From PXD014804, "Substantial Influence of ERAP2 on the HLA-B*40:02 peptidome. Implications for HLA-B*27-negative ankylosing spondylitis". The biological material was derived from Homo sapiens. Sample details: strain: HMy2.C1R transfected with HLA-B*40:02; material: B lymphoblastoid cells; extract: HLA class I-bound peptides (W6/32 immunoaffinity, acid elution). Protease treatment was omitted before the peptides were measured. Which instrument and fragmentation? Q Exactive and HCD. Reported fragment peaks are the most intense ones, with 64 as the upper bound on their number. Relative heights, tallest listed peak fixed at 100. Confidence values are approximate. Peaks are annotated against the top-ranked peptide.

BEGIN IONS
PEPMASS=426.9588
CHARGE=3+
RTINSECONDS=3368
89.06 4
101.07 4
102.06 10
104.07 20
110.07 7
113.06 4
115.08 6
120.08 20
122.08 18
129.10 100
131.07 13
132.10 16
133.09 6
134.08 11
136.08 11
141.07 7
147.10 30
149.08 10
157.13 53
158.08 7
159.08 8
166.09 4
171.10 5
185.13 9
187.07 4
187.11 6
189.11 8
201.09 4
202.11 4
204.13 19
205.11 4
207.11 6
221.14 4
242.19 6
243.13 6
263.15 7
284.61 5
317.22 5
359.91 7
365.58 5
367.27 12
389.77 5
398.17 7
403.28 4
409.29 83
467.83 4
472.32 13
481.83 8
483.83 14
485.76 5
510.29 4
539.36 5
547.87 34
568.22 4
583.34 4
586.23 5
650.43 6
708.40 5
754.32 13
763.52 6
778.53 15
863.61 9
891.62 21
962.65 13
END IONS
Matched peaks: 157.13 is a2, 547.87 is y10^2, 204.13 is y2, 483.83 is y9^2, 962.65 is b9, 185.13 is b2, 481.83 is b9^2, 187.11 is y2-NH3, 365.58 is y10^3, 539.36 is y10-NH3^2, 317.22 is y3, 403.28 is y11^3
Putative peptide: AIKLRPIAVIKG
Reliability: probable, 90%
Other contenders: none
Modified residues: none
Share of listed intensity explained: 22%
Cleavages seen: 5 of 11
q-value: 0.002
From protein: RNA-splicing ligase RtcB homolog (RTCB, Q9Y3I0)
Protein positions: 494-505
Organism: Homo sapiens
Observed mass: 1277.855 Da
Order taken from the database: L4-V9, K11-G12